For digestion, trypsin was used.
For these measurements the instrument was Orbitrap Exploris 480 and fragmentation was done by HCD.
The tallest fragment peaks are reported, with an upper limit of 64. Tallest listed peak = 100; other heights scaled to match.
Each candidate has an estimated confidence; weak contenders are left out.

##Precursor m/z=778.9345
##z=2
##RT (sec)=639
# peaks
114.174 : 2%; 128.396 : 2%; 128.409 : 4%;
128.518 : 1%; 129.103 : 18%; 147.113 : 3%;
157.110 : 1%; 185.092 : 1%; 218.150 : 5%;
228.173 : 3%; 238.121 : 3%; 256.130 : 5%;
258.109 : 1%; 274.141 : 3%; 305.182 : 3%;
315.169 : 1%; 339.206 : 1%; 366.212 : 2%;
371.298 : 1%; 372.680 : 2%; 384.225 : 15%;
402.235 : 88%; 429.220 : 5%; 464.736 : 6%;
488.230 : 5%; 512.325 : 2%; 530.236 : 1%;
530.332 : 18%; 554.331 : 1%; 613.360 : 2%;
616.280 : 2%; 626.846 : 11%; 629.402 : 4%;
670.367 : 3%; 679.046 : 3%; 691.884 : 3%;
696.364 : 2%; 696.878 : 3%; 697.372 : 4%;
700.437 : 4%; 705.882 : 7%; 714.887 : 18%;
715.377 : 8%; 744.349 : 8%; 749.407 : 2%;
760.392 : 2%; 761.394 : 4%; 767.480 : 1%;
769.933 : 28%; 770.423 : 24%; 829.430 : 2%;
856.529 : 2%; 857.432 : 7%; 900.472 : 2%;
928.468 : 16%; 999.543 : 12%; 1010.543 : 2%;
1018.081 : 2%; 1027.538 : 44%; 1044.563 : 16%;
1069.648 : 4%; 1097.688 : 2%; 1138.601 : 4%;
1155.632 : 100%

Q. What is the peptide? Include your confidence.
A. RMAEGAQLAVKPSAK
P(correct): 99%

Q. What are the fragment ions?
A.
* 129.103 = y1-H2O
* 147.113 = y1
* 185.092 = internal PS
* 218.150 = y2
* 228.173 = internal VK
* 238.121 = internal PSA-H2O
* 256.130 = internal PSA
* 258.109 = internal AEG
* 305.182 = y3
* 372.680 = b7^2
* 384.225 = y4-H2O
* 402.235 = y4
* 429.220 = b8^2
* 464.736 = b9^2
* 488.230 = b4
* 512.325 = y5-H2O
* 530.332 = y5
* 626.846 = b12^2
* 629.402 = y6
* 670.367 = b13^2
* 691.884 = y14-H2O^2
* 696.878 = b14-H2O^2
* 697.372 = b14-NH3^2
* 700.437 = y7
* 705.882 = b14^2
* 744.349 = b7
* 769.933 = precursor-H2O^2
* 770.423 = precursor-NH3^2
* 857.432 = b8
* 900.472 = a9
* 928.468 = b9
* 999.543 = a10
* 1027.538 = b10
* 1069.648 = y11
* 1138.601 = b11-NH3
* 1155.632 = b11

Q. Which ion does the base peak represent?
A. The peak at m/z 1155.632 is assigned to b11, which represents the first 11 residues (RMAEGAQLAVK), charge 1+.